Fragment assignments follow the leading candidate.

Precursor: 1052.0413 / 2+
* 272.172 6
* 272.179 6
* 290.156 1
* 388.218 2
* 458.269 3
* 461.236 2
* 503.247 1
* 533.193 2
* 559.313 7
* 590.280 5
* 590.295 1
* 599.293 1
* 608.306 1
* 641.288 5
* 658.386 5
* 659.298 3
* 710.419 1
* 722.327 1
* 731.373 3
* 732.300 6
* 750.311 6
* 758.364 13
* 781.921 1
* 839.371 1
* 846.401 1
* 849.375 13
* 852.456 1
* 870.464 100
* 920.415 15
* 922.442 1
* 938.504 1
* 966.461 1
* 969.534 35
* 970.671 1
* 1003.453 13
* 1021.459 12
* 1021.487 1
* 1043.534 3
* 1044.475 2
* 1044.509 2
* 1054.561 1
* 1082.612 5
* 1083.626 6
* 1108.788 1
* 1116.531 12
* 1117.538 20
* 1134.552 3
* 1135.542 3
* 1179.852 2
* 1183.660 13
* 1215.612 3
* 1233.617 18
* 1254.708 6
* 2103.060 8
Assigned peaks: y2 272.172, y4 458.269, y5 559.313, y6 658.386, y8 870.464, y9 969.534, b4 461.236, y8-H2O 852.456
Sequence: VFVDNC[+57.0215]VATQVPDVTSVPR (90%)
Mods: carbamidomethylation on C6
Elemental formula: C91H147N25O30S
Calculated mass: 2102.0466 Da
Error: +10.2 ppm
Share of listed intensity explained: 41%
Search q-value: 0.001
Neutral mass: 2102.068 Da
Order taken from the database: V1-D4, N5-Q10, P12-D13, S16-V17, P18-R19

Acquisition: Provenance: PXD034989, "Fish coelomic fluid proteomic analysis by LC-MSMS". The protease used was trypsin. Analysis was carried out on timsTOF Pro.